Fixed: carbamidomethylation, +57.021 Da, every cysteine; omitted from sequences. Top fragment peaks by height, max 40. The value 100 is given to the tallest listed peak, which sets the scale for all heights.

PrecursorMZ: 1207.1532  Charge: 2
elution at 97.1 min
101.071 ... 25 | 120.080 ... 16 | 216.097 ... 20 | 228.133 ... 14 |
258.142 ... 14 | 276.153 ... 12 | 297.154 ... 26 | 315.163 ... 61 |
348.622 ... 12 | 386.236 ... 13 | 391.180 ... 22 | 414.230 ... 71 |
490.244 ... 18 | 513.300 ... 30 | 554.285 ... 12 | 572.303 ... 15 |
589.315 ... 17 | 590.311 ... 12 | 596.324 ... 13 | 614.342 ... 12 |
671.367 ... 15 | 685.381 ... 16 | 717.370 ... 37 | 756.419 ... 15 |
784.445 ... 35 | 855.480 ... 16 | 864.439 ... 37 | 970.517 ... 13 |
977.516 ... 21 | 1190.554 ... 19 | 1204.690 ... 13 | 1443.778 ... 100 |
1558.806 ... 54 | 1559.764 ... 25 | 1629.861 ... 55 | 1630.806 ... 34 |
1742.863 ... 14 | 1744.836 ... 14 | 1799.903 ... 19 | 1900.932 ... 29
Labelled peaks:
- 101.071: Imm-Q
- 120.080: Imm-F
- 216.097: int SQ
- 228.133: int QV
- 258.142: y2-H2O
- 276.153: y2
- 297.154: b3-H2O
- 315.163: b3
- 386.236: a4
- 391.180: y3
- 414.230: b4
- 490.244: y4
- 513.300: b5
- 589.315: y5
- 596.324: b6-H2O
- 614.342: b6
- 671.367: b7
- 717.370: y7
- 784.445: b8
- 855.480: b9
- 864.439: y8
- 970.517: b10
- 977.516: y9
- 1443.778: y14
- 1558.806: y15
- 1629.861: y16
Ranked matches:
1. VSQVVTGLADPAANIIFGAVVDEK (very high)
Mods: none | Matched intensity: 76%

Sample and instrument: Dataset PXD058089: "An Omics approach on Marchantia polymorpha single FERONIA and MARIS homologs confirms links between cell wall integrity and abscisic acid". Material from Marchantia polymorpha was analysed. Experimental condition: run type: fraction series; material: thallus with rhizoids; pooled conditions: Tak-1, Tak-2, Mpfer-1, Mpmri-1; extract: strong cation exchange fractionation; fraction: SCX fraction 7. The proteins underwent trypsin digestion. Acquisition: HCD on Q Exactive Plus.